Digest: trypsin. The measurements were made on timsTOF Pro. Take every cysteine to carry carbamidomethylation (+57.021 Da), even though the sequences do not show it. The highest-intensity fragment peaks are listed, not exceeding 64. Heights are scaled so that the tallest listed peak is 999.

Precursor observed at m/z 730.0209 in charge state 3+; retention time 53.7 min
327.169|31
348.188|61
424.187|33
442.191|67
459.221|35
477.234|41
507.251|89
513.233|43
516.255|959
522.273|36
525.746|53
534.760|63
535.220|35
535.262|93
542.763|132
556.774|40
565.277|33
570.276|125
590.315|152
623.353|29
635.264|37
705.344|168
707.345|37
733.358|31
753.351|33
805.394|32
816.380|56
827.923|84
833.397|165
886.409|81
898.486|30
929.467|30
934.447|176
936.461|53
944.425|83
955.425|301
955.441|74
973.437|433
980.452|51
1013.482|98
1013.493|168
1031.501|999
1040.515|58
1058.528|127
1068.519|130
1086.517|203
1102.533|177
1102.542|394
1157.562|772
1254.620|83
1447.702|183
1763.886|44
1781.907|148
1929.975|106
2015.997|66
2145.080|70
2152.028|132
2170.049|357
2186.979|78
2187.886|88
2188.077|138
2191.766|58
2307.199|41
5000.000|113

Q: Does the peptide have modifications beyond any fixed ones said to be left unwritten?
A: The answer is no.

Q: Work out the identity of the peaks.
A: 348.19 is y3 +SNK, 477.23 is y4 +E, 590.32 is y5 +I, 705.34 is y6 +D, 833.40 is y7 +Q, 934.45 is y8 +T, 1031.50 is y9 +P, 516.26 is y9^2, 1102.53 is y10 +A, 1781.91 is y16, 2016.00 is y18 +SF, 535.22 is b5, 886.41 is b8 +THL, 973.44 is b9 +S, 1086.52 is b10 +I, 1157.56 is b11 +A, 1254.62 is b12 +P, 459.22 is y4-H2O, 816.38 is y7-NH3, 1013.49 is y9-H2O, 507.25 is y9-H2O^2, 542.76 is y10-H2O^2, 1763.89 is y16-H2O, 955.43 is b9-H2O, 1068.52 is b10-H2O, 534.76 is b10-H2O^2, 570.28 is b11-H2O^2, 733.36 is b14-H2O^2, 955.44 is b18-H2O^2, 1058.53 is a10, 327.17 is int. PTQ, 442.19 is int. PTQD

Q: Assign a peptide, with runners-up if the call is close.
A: DGSFQTHLSIAPTQDIESNK, 0.99

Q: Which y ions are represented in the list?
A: y3, y4, y5, y6, y7, y8, y9, y10, y16 and y18.

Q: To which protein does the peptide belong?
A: Uncharacterized protein (BJG266_LOCUS32653, A0A815Z6J9, Adineta steineri), residues 491 to 510; the same sequence is also encoded elsewhere (other genes: 6).

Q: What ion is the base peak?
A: Peak m/z 1031.501 -> y9: the last 9 residues (PTQDIESNK), charge 1+.